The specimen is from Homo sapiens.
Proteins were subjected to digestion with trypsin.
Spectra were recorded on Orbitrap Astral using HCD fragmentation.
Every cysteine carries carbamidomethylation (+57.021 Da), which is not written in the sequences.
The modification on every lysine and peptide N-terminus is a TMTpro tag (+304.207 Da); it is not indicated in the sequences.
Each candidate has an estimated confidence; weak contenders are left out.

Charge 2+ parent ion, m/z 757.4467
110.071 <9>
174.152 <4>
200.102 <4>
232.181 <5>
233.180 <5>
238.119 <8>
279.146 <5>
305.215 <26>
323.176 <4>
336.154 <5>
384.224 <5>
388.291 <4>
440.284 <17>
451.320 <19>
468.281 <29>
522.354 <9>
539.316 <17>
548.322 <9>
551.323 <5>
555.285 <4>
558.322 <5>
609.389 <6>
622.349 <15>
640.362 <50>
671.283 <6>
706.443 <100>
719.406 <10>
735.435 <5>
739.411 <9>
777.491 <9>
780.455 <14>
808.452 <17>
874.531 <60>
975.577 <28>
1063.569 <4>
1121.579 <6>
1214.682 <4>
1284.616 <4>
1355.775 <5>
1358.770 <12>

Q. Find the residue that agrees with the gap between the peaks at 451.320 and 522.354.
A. Gap of 71.034 observed, consistent with residue mass 71.037 for alanine (A).

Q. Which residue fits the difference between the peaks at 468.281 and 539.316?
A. The peaks are 71.035 apart, matching alanine (A) with residue mass 71.037.

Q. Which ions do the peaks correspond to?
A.
| m/z | ion |
|---|---|
| 451.320 | y1 +K |
| 522.354 | y2 +A |
| 609.389 | y3 +S |
| 706.443 | y4 +P |
| 874.531 | y6 +PA |
| 975.577 | y7 +T |
| 468.281 | b1 +Y |
| 539.316 | b2 +A |
| 640.362 | b3 +T |
| 808.452 | b5 +PA |
| 1063.569 | b8 +PSA |
| 622.349 | b3-H2O |
| 719.406 | b4-H2O |
| 440.284 | a1 |
| 780.455 | a5 |
| 305.215 | whole tag |

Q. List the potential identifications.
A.
- YATPAPSAK [high]

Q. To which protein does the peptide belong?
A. Dihydropyrimidinase-related protein 1 (CRMP1, Q14194), residues 512 to 520.

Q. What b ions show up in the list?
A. b1, b2, b3, b5 and b8.

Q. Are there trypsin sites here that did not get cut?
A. None were missed.

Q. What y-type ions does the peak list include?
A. y1, y2, y3, y4, y6 and y7.